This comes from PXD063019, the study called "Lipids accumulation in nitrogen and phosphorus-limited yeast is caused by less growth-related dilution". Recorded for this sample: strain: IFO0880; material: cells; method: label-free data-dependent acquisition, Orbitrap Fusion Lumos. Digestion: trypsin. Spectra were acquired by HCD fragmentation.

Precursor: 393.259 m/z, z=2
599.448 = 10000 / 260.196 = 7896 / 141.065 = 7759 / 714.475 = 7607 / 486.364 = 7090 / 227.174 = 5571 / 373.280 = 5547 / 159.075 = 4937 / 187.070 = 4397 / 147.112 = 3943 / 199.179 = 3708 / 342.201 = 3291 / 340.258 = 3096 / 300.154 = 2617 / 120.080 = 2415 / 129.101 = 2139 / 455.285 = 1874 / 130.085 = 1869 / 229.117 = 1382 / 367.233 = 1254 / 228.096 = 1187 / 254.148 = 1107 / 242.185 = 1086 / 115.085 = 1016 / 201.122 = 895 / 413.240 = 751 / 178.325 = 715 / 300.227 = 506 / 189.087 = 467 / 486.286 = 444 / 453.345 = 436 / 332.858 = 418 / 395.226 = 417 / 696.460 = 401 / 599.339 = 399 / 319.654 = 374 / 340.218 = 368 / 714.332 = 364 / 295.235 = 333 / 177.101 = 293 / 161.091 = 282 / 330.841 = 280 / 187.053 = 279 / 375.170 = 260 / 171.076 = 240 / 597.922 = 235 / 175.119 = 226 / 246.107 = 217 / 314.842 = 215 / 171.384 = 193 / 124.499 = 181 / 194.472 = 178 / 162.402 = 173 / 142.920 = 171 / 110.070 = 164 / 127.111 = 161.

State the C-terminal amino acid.
Lysine, i.e. K.

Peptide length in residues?
7 residues long.

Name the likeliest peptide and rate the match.
- ADLLILK [99%]

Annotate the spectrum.
y(1)	147.11
y(2)	260.20
y(3)	373.28
y(4)	486.36
y(5)	599.45
y(5)^2	300.23
y(6)	714.48
b(2)	187.07
b(3)	300.15
b(4)	413.24
y(1)-H2O	129.10
y(1)-NH3	130.09
y(2)-H2O	242.19
y(6)-H2O	696.46
b(4)-H2O	395.23
a(2)	159.08
internal LL-CO	199.18
internal DL-CO	201.12
internal LL	227.17
internal DL	229.12
internal LLI	340.26
internal DLL	342.20
internal LLIL	453.35
internal DLLI	455.29

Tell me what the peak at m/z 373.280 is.
m/z 373.280 corresponds to y(3), i.e. the last 3 residues (ILK), charge 1+.

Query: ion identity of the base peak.
The peak at m/z 599.448 is y(5): the last 5 residues (LLILK), charge 1+.

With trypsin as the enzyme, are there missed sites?
The peptide contains none.